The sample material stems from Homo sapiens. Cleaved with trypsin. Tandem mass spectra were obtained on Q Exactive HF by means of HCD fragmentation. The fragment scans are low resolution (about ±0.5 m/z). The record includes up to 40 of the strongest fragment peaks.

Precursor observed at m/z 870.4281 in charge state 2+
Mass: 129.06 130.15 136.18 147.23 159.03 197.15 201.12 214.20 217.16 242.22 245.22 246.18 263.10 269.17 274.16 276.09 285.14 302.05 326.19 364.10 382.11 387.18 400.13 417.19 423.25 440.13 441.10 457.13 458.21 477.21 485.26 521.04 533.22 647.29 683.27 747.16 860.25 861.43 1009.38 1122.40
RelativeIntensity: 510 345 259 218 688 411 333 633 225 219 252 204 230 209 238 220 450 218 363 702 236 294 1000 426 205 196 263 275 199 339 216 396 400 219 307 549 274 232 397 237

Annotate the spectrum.
147.23 [y1] | 276.09 [y2] | 533.22 [y4] | 1009.38 [y8] | 1122.40 [y9] | 242.22 [b2] | 129.06 [y1-H2O] | 387.18 [y3-H2O] | 326.19 [b3-NH3] | 440.13 [b4-H2O] | 441.10 [b4-NH3] | 214.20 [a2]

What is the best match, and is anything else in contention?
1. QLTDC(cam)ISEFLKEEK	confident